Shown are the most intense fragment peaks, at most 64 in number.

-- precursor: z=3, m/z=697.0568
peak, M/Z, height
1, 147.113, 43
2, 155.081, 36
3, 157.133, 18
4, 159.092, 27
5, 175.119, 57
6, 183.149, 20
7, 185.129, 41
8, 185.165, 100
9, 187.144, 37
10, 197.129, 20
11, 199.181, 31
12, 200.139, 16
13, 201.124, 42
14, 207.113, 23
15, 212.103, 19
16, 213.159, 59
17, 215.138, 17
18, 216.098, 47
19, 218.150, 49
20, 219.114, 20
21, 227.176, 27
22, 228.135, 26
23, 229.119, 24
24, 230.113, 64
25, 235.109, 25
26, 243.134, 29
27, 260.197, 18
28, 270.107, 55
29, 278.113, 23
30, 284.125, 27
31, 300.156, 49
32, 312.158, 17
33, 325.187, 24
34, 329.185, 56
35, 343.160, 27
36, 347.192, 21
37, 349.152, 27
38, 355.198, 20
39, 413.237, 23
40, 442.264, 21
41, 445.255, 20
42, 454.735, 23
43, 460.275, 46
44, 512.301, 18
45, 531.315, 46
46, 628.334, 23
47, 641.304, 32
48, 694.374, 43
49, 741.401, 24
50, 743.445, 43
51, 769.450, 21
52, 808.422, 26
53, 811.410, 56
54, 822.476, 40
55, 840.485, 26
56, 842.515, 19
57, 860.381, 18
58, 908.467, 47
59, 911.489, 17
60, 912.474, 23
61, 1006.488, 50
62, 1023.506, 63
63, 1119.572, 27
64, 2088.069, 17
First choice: VLTQVDLALINTNYALEAK (confidence 99%)
Chemical formula: C94H157N23O30
Monoisotopic mass: 2088.1467 Da
Precursor mass error: +0.9 ppm
Intensity explained: 44%
Cleavages seen: 12 of 18
Measured neutral mass: 2088.149 Da
Peak labels: 147.113 (y1), 185.165 (a2), 200.139 (y2-H2O), 201.124 (y2-NH3), 213.159 (b2), 218.150 (y2), 300.156 (internal DLA), 329.185 (y3-H2O), 343.160 (internal QVD), 347.192 (y3), 349.152 (internal NYA), 413.237 (internal DLAL), 442.264 (b4), 460.275 (y4), 531.315 (y5), 694.374 (y6), 769.450 (b7), 808.422 (y7), 822.476 (b8-H2O), 840.485 (b8), 1006.488 (y9-NH3), 1023.506 (y9), 1119.572 (y10-NH3)

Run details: The sample was digested using trypsin. MS2 spectra: HCD, acquired on Q Exactive.